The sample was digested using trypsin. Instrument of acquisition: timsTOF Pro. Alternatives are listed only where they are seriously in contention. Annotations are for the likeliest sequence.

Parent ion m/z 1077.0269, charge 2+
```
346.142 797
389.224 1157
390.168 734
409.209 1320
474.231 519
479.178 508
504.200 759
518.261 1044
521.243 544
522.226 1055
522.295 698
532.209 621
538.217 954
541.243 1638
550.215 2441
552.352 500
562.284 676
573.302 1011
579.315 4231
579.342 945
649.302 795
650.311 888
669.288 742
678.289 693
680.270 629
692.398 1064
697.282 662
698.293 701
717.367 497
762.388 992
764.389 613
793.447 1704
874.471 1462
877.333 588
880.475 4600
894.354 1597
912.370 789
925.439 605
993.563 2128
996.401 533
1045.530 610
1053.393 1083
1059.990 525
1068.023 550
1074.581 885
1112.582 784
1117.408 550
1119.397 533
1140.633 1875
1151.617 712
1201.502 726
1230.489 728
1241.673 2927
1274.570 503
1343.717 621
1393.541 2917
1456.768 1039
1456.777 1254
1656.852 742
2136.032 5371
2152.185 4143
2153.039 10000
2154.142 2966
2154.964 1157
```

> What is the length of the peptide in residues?
19 residues.

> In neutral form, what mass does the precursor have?
2152.039 Da; that is (m/z − 1.00728) times 2.

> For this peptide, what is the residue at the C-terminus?
Lysine (K).

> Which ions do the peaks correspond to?
2153.039  precursor
880.475  y8
579.315  y5
1241.673  y11
550.215  b5
993.563  y9
1140.633  y10
793.447  y7
409.209  y3
692.398  y6
1456.768  y13
346.142  b3-H2O
912.370  b8
669.288  a6
1656.852  y15-H2O
522.295  y4
562.284  y5-NH3
697.282  b6
532.209  b5-H2O
1068.023  precursor-H2O^2
996.401  b9-NH3
479.178  b4

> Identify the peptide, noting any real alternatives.
  FSEDAFNTTFISTIGIDFK (almost certain, 99%)

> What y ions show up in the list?
y3, y4, y5, y6, y7, y8, y9, y10, y11 and y13.

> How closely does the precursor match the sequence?
Theoretical m/z = 1077.0255, thus error = +1.3 ppm.